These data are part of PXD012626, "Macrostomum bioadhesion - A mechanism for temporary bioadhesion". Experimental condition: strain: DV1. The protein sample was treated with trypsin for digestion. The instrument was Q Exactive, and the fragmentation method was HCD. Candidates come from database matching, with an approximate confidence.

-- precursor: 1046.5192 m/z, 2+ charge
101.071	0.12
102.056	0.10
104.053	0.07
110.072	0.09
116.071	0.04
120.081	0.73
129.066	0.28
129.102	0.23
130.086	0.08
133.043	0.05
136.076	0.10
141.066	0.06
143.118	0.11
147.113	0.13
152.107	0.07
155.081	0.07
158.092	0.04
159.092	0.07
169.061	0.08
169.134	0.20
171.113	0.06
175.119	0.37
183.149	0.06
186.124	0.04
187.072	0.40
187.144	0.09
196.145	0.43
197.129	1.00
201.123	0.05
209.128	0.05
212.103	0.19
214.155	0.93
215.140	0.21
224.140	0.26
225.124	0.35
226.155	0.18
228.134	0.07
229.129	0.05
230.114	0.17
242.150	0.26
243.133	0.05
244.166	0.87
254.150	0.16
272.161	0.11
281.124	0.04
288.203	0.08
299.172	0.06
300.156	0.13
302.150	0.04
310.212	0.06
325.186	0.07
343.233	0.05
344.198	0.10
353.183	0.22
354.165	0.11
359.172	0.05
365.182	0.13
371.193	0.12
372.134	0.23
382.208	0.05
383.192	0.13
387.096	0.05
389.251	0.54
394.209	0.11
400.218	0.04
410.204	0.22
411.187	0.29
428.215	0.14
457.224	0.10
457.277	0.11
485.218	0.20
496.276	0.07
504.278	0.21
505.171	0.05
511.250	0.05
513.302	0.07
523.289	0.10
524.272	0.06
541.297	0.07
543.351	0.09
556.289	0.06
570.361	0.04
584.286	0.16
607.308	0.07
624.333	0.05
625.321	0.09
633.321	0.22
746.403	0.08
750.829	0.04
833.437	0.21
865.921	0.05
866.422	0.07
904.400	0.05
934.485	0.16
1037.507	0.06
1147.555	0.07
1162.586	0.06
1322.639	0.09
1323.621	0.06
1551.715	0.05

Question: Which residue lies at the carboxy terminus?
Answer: Arginine, symbol R.

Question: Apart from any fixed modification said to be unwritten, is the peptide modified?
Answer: Yes, this peptide has carbamidomethylation on C8.

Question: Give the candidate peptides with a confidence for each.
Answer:
1) QIEGLTQC(+57.02)DLTSIEDTLR (very high)

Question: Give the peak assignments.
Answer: 214.155 [a2] | 389.251 [y3] | 175.119 [y1] | 225.124 [b2-NH3] | 411.187 [b4-NH3] | 242.150 [b2] | 224.140 [b2-H2O] | 353.183 [b3-H2O] | 633.321 [y5] | 410.204 [b4-H2O] | 833.437 [y7] | 504.278 [y4] | 934.485 [y8] | 254.150 [internal GLT-H2O] | 428.215 [b4] | 300.156 [internal IEG] | 371.193 [b3] | 101.071 [a1] | 354.165 [b3-NH3] | 272.161 [internal GLT] | 102.056 [imm(E)] | 523.289 [b5-H2O] | 1322.639 [y11] | 625.321 [b6-NH3] | 288.203 [y2] | 746.403 [y6] | 513.302 [a5] | 541.297 [b5] | 1162.586 [y10] | 524.272 [b5-NH3] | 1037.507 [parent-H2O(2+)] | 505.171 [internal TQC(+57.02)D] | 133.043 [imm(C(cam))] | 624.333 [b6-H2O] | 158.092 [y1-NH3] | 400.218 [a4]

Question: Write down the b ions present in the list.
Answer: b2, b3, b4 and b5.

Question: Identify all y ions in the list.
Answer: y1, y2, y3, y4, y5, y6, y7, y8, y10 and y11.